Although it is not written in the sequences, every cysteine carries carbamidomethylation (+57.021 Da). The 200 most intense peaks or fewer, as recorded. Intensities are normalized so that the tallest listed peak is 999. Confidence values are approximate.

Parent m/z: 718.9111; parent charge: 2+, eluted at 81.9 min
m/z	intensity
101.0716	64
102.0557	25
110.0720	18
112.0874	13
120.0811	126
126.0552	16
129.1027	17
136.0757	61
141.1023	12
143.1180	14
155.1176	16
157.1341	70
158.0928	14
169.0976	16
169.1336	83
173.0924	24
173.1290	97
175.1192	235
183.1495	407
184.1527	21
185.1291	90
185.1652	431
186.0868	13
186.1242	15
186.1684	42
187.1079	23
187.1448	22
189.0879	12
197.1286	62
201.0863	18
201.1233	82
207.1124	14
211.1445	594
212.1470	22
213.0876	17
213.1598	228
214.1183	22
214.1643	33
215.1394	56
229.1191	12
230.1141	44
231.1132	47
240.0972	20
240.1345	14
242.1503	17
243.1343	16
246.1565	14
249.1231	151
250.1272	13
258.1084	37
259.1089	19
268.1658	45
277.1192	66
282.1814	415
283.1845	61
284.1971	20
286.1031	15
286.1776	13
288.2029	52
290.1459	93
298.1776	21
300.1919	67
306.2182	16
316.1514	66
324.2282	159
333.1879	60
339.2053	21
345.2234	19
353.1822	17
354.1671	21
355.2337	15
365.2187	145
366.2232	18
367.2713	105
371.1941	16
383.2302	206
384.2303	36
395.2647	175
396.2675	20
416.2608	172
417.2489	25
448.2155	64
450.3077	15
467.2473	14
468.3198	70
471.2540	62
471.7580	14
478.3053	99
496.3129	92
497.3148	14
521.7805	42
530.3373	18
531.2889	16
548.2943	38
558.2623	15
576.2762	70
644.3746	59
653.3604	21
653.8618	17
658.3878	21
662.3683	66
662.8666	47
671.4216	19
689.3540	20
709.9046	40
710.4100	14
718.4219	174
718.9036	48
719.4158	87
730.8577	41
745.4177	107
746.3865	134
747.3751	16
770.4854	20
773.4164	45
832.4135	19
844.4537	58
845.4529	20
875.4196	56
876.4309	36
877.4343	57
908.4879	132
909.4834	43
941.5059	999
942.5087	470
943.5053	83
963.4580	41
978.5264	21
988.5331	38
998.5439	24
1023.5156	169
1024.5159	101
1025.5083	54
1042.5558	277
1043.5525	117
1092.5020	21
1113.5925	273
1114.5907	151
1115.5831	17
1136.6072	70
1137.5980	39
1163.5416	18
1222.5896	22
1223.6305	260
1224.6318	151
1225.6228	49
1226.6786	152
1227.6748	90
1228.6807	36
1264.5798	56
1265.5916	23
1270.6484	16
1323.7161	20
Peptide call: LPLATPAELDAAVR, firm
Intensity explained: 58%; Bond coverage: 12 of 13; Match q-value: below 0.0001; Protein match: methylmalonate-semialdehyde dehydrogenase (CoA acylating) (Pden_4479, A1BAJ9); Precursor neutral mass: 1435.808 Da; Residues whose order the peaks leave open: A12-V13
What each peak is: 941.51 (y9) | 211.14 (b2) | 942.51 (y9 13C) | 282.18 (internal PLA) | 183.15 (a2) | 1042.56 (y10) | 1113.59 (y11) | 175.12 (y1) | 383.23 (internal PLAT) | 395.26 (b4) | 416.26 (y4) | 324.23 (b3) | 1226.68 (y12) | 1114.59 (y11 13C) | 1043.55 (y10 13C) | 367.27 (a4) | 478.31 (b5-H2O) | 496.31 (b5) | 1227.67 (y12 13C) | 185.13 (internal LA) | 943.51 (y9 13C2) | 201.12 (internal LD-CO) | 157.13 (internal LA-CO) | 468.32 (a5) | 662.37 (y13^2+) | 471.25 (y9^2+) | 283.18 (internal PLA 13C) | 644.37 (y6) | 844.45 (y8) | 215.14 (internal EL-CO) | 662.87 (y13^2+ 13C) | 773.42 (y7) | 268.17 (internal LAT-H2O) | 521.78 (y10^2+) | 709.90 (parent-H2O^2+) | 548.29 (y11-H2O^2+) | 258.11 (internal DAA) | 384.23 (internal PLAT 13C) | 1228.68 (y12 13C2) | 102.06 (imm(E)) | 173.09 (internal AT) | 212.15 (b2 13C) | 184.15 (a2 13C) | 653.36 (y13-H2O^2+) | 845.45 (y8 13C) | 396.27 (b4 13C) | 1323.72 (y13) | 345.22 (y3) | 201.09 (internal AE) | 653.86 (y13-H2O^2+ 13C) | 242.15 (internal AAV) | 243.13 (internal EL) | 306.22 (b3-H2O) | 371.19 (internal LDAA) | 531.29 (y5) | 169.10 (internal PA) | 710.41 (parent-H2O^2+ 13C) | 471.76 (y9^2+ 13C) | 497.31 (b5 13C) | 158.09 (y1-NH3) | 286.18 (internal LAT) | 112.09 (imm(R-NH3)) | 229.12 (internal LD) | 141.10 (internal PA-CO)

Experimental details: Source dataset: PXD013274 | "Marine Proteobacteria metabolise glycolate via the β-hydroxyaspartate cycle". Sample: Paracoccus denitrificans PD1222. The study asks how marine Proteobacteria assimilate glyoxylate derived from glycolate, and proposes the β-hydroxyaspartate cycle. The proteome of Paracoccus denitrificans grown on glycolate was compared with growth on succinate, with four replicate cultures per carbon source. Conditions of this sample: strain: PD1222; material: cells; time: mid-exponential phase; extract: SDS lysate, tryptic peptides (SP3). Protease: trypsin. Instrument used: Q Exactive.